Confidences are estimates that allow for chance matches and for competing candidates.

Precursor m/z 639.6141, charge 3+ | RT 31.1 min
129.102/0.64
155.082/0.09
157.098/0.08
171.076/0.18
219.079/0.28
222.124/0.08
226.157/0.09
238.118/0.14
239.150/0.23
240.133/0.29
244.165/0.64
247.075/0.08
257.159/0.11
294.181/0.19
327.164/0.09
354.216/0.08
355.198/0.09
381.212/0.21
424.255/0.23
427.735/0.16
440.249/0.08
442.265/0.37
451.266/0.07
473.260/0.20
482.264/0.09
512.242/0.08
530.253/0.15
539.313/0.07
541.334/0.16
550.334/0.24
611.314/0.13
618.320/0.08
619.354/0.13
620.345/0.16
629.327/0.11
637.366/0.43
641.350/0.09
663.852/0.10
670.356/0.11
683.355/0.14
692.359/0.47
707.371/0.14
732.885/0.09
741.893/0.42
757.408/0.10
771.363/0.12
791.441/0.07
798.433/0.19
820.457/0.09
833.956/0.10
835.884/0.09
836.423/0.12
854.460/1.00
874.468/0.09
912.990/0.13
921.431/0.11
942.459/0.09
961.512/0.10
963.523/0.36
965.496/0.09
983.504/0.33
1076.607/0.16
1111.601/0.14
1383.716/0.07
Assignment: DMEGDLQELHQSNTGDK
Probability correct: 0.60
Close rivals: none close
Labelled peaks: {"y1-H2O": 129.102, "a2": 219.079, "y14++": 771.363, "y15++": 835.884, "b2": 247.075}

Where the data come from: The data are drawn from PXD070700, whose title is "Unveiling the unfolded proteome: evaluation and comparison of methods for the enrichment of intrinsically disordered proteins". Species: Homo sapiens. Conditions of this sample: strain: MDA-MB-231; material: cells; health: breast adenocarcinoma; medium: DMEM with 10% fetal bovine serum; extract: perchloric acid extraction (5%). Protease: trypsin. Run on Orbitrap Exploris 240, fragmented with HCD.